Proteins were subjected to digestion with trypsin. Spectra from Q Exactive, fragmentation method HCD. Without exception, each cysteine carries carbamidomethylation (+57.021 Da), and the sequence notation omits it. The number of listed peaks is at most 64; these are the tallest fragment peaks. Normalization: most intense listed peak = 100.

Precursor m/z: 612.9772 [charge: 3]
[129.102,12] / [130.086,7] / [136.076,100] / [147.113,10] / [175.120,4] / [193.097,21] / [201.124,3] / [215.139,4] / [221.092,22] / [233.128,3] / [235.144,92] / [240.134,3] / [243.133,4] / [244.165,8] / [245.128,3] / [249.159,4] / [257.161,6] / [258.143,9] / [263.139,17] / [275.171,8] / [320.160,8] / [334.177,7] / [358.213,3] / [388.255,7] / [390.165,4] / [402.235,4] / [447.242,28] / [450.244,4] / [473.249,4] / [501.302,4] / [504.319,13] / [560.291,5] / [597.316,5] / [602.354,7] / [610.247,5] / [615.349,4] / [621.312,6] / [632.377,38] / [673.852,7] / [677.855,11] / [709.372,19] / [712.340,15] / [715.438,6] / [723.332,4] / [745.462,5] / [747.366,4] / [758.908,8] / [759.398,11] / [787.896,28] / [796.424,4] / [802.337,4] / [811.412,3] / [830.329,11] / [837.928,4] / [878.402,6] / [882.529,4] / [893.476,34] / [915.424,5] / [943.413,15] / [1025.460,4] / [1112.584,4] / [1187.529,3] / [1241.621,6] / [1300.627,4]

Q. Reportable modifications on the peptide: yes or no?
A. Modifications to report: none.

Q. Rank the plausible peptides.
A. YVGYIEDDHIPFLQK
Match probability: 99%

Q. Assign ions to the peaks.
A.
* 129.102 = y1-H2O
* 130.086 = y1-NH3
* 136.076 = Y immonium
* 147.113 = y1
* 193.097 = int. GY-CO
* 215.139 = int. IE-CO
* 221.092 = int. GY
* 235.144 = a2
* 243.133 = int. IE
* 245.128 = b2-H2O
* 257.161 = y2-H2O
* 258.143 = y2-NH3
* 263.139 = b2
* 275.171 = y2
* 320.160 = b3
* 334.177 = int. GYI
* 358.213 = int. IPF
* 388.255 = y3
* 615.349 = y5-NH3
* 621.312 = y10 2+
* 632.377 = y5
* 677.855 = y11 2+
* 745.462 = y6
* 787.896 = y13 2+
* 882.529 = y7
* 1112.584 = y9
* 1187.529 = b10-H2O
* 1241.621 = y10

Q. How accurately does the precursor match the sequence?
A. The computed m/z is 612.9771; the error is therefore +0.2 ppm.